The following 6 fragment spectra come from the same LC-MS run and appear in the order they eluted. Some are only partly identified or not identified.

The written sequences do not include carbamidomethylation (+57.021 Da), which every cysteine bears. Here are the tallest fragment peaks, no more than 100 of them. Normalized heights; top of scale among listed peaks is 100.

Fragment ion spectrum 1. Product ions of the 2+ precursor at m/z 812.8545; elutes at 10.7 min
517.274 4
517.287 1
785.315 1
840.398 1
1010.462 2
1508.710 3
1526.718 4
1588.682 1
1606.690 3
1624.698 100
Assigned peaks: {"y5": 517.274, "y7 +ST(+79.97)": 785.315, "b8": 840.398, "b10-H3PO4": 1010.462, "p": 1624.698}
Sequence: HEVSASTQST(+79.97)PASSR
Certainty: weak, 40%
Runners-up: HEVSASTQS(+79.97)TPASSR [very weak, 20%]; none of these [weak, 40%]
Too few site-determining ions to place the modification firmly.

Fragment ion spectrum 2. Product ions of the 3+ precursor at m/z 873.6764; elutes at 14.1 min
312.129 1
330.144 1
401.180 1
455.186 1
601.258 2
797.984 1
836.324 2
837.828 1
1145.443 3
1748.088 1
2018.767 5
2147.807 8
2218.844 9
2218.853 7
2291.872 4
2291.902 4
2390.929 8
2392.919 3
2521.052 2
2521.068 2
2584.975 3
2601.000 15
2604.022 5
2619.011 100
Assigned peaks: {"y19": 2018.767, "y20 +E": 2147.807, "y21 +A": 2218.844, "y22(2+) +A": 1145.443, "y23 +T": 2390.929, "b3 +NNT": 330.144, "b4 +A": 401.180, "b6 +AE": 601.258, "b3-H2O": 312.129, "b5-NH3": 455.186, "p": 2619.011}
Sequence: NNTAAETEDDESDGEDRGGGTS(+79.97)GVR
Certainty: very weak, 25%
Runners-up: NNTAAETEDDES(+79.97)DGEDRGGGTSGVR [very weak, 15%]; NNTAAETEDDESDGEDRGGGT(+79.97)SGVR [very weak, 10%]; NNTAAET(+79.97)EDDESDGEDRGGGTSGVR [very weak, 5%]; none of these [weak, 45%]
Too few site-determining ions to place the modification firmly.

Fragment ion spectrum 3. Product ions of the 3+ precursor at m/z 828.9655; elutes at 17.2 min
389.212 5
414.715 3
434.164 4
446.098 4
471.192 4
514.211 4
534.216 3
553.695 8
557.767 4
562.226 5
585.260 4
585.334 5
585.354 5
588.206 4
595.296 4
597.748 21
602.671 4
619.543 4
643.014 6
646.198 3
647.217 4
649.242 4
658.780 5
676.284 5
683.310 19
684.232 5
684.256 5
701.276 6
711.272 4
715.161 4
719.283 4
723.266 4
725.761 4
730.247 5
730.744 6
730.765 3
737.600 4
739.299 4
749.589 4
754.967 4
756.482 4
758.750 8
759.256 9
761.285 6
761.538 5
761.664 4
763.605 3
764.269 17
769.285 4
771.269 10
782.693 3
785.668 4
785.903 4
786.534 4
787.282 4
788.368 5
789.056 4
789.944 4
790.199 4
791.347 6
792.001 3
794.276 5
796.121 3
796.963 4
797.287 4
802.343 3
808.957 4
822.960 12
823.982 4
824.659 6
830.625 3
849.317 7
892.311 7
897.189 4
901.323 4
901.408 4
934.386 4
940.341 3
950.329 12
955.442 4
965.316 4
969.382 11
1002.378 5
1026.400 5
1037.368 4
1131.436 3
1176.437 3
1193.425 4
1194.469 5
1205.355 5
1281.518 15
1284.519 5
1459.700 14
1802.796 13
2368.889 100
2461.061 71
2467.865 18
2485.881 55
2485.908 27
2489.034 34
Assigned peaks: {"y4": 534.216, "y5 +D": 649.242, "y6 +D": 764.269, "y8 +GE": 950.329, "y9 +S": 1037.368, "y11(2+) +SS(+79.97)": 646.198, "y13(2+) +PA": 730.247, "y14(2+) +G": 758.750, "y17(2+) +SPT": 901.323, "b6": 684.232, "b7 +S": 771.269, "b9 +PT": 969.382, "b10 +G": 1026.400, "b11(2+) +P": 562.226, "b12 +A": 1194.469, "b12(2+)": 597.748, "b13 +S": 1281.518, "y10-H3PO4(2+)": 553.695, "y11-H3PO4": 1193.425, "y17-H2O(2+)": 892.311, "y22-H2O(2+)": 1176.437, "b15-H3PO4(2+)": 719.283, "p-H2O(3+)": 822.960, "y13(2+) 13C": 730.744, "y14(2+) 13C": 759.256}
Sequence: DGDHVCSPTGPASS(+79.97)SGEDDDEDR
Certainty: moderate, 80%
Runners-up: DGDHVCSPTGPASSS(+79.97)GEDDDEDR [very weak, 15%]
Too few site-determining ions to place the modification firmly.

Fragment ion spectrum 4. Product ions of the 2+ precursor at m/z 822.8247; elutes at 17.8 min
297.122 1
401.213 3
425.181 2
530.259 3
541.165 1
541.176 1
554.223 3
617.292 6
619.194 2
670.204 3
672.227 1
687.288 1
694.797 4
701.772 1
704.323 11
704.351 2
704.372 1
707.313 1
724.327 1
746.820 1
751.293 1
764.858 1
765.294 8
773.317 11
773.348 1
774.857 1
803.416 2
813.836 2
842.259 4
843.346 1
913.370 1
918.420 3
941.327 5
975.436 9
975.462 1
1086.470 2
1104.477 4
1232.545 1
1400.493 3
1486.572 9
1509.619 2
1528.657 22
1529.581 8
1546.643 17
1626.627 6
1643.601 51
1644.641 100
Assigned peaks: {"y3 +REP": 401.213, "y4 +E": 530.259, "y5 +S": 617.292, "y6 +S": 704.323, "y8 +DV": 918.420, "y9 +G": 975.436, "y10 +E": 1104.477, "y12 +GA": 1232.545, "y14 +SS(+79.97)": 1486.572, "b6": 541.165, "b7 +E": 670.204, "b9 +GD": 842.259, "b10 +V": 941.327, "b15": 1529.581, "b15(2+)": 765.294, "y6-NH3": 687.288, "y10-H2O": 1086.470, "y14-H3PO4(2+)": 694.797, "b10-H3PO4": 843.346, "p": 1644.641}
Sequence: SASS(+79.97)GAEGDVSSEREP
Certainty: moderate, 65%
Runners-up: SAS(+79.97)SGAEGDVSSEREP [very weak, 35%]
Too few site-determining ions to place the modification firmly.

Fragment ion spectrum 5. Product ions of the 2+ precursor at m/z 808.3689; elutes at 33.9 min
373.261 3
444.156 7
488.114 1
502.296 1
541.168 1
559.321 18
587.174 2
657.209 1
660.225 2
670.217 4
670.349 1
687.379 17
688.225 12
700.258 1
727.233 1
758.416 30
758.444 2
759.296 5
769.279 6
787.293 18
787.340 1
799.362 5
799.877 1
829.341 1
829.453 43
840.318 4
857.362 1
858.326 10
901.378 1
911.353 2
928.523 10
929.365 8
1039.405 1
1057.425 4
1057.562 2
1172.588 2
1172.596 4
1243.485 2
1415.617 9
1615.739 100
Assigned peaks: {"y3 +VVR": 373.261, "y4 +E": 502.296, "y5 +G": 559.321, "y6 +Q": 687.379, "y7 +A": 758.416, "y8 +A": 829.453, "y9 +V": 928.523, "y10 +E": 1057.562, "y11 +D": 1172.588, "y12 +Y(+79.97)": 1415.617, "b3 +SLY(+79.97)": 444.156, "b5 +DE": 688.225, "b6 +V": 787.293, "b7 +A": 858.326, "b8 +A": 929.365, "b9 +Q": 1057.425, "b11 +GE": 1243.485, "y6-NH3": 670.349, "b4-H2O": 541.168, "b5-H2O": 670.217, "b6-H2O": 769.279, "b7-H2O": 840.318, "b8-H2O": 911.353, "b9-H2O": 1039.405, "a5": 660.225, "a6": 759.296, "p-H2O(2+)": 799.362, "p": 1615.739, "Y(+79.97)DEV internal": 587.174}
Sequence: SLY(+79.97)DEVAAQGEVVR
Certainty: very strong, 99%

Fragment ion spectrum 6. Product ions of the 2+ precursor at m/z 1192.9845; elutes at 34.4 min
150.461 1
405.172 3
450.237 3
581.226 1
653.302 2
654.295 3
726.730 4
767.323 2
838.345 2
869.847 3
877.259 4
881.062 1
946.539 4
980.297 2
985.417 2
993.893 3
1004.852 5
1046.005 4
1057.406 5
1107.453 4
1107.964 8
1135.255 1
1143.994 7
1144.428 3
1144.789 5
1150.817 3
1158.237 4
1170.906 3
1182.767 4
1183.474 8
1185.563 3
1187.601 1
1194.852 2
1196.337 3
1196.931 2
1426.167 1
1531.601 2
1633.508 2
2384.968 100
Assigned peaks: {"y4": 450.237, "y7 +DSD": 767.323, "y8 +A": 838.345, "y19(2+)": 1057.406, "p-H3PO4(2+)": 1143.994, "p": 2384.968}
Sequence: SALEAESESLDS(+79.97)FTADSDSTSR
Certainty: very weak, 30%
Runners-up: SALEAESES(+79.97)LDSFTADSDSTSR [very weak, 10%]; SALEAESESLDSFT(+79.97)ADSDSTSR [very weak, 10%]; SALEAES(+79.97)ESLDSFTADSDSTSR [very weak, 5%]; none of these [weak, 45%]
Too few site-determining ions to place the modification firmly.

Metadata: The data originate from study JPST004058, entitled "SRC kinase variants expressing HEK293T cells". The sample was obtained from Homo sapiens. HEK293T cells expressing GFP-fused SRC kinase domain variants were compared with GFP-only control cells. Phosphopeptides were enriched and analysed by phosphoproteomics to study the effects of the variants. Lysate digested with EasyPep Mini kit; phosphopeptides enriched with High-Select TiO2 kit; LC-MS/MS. Experimental condition: strain: HEK293T; material: cell lysate; extract: TiO2 phosphopeptide enrichment. Peptides were generated by digestion with trypsin.